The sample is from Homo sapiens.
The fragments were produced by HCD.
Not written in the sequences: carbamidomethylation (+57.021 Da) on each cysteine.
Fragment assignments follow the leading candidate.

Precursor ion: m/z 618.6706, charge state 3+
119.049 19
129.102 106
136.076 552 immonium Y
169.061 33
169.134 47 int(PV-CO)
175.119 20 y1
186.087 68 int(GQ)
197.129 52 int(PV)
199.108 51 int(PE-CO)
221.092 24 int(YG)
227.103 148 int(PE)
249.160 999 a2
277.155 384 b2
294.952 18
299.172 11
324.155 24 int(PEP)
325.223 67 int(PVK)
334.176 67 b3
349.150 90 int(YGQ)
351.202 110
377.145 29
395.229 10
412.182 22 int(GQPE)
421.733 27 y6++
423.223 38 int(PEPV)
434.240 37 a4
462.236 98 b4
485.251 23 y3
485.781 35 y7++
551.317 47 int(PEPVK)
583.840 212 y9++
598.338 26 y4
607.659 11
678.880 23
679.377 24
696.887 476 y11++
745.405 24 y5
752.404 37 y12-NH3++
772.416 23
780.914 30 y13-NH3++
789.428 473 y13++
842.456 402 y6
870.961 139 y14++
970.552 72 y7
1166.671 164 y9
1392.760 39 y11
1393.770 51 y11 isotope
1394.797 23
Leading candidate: LYGQPEPVKPFLFYR
Match confidence: secure
Also possible: none found
Mods: none
Formula: C92H132N20O21
Precursor error: +1.3 ppm
Bond coverage: 11 of 14
Source protein: Interleukin-36 gamma (IL36G, Q9NZH8)
Protein's organism: Homo sapiens
Order taken from the database: P5-E6, P7-V8, F13-Y14